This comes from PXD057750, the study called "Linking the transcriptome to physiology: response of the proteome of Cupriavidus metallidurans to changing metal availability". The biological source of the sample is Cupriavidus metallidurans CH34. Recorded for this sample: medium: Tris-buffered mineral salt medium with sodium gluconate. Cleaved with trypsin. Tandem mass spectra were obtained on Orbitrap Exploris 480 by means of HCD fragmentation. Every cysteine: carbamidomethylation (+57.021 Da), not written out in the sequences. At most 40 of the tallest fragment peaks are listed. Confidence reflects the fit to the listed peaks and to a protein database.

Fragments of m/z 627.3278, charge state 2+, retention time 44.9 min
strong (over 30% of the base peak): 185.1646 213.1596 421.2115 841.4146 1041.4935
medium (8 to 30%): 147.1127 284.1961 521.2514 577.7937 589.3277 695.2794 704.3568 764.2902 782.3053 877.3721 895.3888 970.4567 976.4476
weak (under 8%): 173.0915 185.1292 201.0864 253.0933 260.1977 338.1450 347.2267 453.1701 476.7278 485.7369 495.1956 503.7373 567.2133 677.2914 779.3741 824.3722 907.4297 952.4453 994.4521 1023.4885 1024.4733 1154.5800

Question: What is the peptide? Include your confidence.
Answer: VIAEHDNQSIK, near certain

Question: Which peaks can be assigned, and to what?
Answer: 147.11 [y1], 173.09 [internal-AE-28], 185.13 [internal-IA], 185.16 [a2], 201.09 [internal-AE], 213.16 [b2], 253.09 [internal-HD], 260.20 [y2], 284.20 [b3], 338.15 [internal-AEH], 347.23 [y3], 421.21 [y7^2], 453.17 [internal-AEHD], 476.73 [y8-18^2], 485.74 [y8^2], 495.20 [internal-HDNQ], 521.25 [y9^2], 577.79 [y10^2], 589.33 [y5], 704.36 [y6], 779.37 [b7], 841.41 [y7], 907.43 [b8], 952.45 [y8-18], 970.46 [y8], 976.45 [b9-18], 994.45 [b9], 1023.49 [y9-18], 1024.47 [y9-17], 1041.49 [y9], 1154.58 [y10]

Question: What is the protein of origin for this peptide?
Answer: Electron transfer flavoprotein subunit alpha (etfA, Q1LQF2), residues 5 to 15.

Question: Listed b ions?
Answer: b2, b3, b7, b8 and b9.

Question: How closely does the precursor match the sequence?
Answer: With a calculated m/z of 627.3279, the error comes to -0.1 ppm.